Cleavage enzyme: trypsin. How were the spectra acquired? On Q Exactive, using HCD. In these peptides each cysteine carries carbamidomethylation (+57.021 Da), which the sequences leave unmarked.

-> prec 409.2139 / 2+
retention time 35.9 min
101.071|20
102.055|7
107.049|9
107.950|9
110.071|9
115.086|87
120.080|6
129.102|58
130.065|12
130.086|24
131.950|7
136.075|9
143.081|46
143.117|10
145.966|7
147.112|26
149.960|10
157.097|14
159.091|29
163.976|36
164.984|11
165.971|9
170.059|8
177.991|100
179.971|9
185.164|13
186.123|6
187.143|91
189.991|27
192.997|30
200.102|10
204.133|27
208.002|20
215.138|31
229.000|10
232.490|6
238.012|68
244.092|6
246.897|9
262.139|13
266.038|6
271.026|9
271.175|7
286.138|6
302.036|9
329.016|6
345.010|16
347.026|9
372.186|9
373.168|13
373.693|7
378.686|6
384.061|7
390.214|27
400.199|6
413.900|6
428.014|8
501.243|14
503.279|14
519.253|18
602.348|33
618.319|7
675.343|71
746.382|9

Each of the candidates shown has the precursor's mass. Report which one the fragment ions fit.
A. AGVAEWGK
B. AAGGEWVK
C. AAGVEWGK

Answer: C

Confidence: 0.99
Fragment matches:
| m/z | ion |
|---|---|
| 147.112 | y1+ |
| 204.133 | y2+ |
| 390.214 | y3+ |
| 519.253 | y4+ |
| 618.319 | y5+ |
| 675.343 | y6+ |
| 746.382 | y7+ |
| 373.693 | y7++ |
| 143.081 | b2+ |
| 200.102 | b3+ |
| 129.102 | y1-H2O+ |
| 130.086 | y1-NH3+ |
| 186.123 | y2-H2O+ |
| 501.243 | y4-H2O+ |
| 115.086 | a2+ |
| 286.138 | internal GVE |
| 102.055 | Imm-E |
| 159.091 | Imm-W |